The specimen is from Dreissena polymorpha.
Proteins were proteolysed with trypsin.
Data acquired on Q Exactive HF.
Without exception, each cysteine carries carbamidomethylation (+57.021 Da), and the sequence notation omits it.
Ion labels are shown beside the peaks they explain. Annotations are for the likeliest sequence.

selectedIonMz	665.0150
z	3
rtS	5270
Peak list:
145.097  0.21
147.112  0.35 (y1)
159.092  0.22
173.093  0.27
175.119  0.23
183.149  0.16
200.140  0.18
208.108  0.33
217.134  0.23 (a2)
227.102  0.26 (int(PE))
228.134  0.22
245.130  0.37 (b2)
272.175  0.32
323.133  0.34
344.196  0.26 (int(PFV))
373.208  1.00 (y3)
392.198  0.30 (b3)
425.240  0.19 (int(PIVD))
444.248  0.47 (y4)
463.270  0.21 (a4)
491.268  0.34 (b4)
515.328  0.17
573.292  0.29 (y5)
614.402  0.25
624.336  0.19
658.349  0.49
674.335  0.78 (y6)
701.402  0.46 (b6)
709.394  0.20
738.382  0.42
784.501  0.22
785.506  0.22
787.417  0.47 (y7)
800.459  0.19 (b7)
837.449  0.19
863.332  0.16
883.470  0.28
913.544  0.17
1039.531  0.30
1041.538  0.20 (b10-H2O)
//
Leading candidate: FPFVPIVDGSFLTEAPEK
Est. probability: 0.99
PTMs: none
Elemental formula: C96H141N19O27
Calculated mass: 1992.0244 Da
Precursor mass error: -0.6 ppm
Intensity explained: 53%
Cleavages seen: 11 of 17
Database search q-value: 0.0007